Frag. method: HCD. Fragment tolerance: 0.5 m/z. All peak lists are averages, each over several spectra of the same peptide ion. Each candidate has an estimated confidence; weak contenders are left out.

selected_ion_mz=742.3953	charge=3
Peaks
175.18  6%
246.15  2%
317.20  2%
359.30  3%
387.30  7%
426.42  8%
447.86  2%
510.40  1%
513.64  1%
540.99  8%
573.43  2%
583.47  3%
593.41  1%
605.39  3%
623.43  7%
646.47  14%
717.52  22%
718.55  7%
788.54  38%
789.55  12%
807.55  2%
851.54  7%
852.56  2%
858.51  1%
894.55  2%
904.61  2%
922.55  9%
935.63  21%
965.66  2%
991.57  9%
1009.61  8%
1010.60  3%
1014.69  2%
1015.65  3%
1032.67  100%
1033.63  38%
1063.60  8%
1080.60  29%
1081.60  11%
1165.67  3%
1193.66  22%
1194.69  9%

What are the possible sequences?
PSTLSHVEASAIPFAALTAWR
Confidence: 0.99

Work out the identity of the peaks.
1032.67  y9
1033.63  y9 iso1
788.54  y7
1080.60  b11
717.52  y6
1193.66  b12
935.63  y8
646.47  y5
789.55  y7 iso1
1081.60  b11 iso1
1194.69  b12 iso1
991.57  b10-18
922.55  b9
426.42  b8(2+)
540.99  b11(2+)
1009.61  b10
718.55  y6 iso1
851.54  b8
623.43  b6
175.18  y1
605.39  b6-18
1010.60  b10 iso1
1165.67  a12
1015.65  y9-17
359.30  y6(2+)
852.56  b8 iso1
894.55  a9

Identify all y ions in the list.
y1, y5, y6, y7, y8 and y9.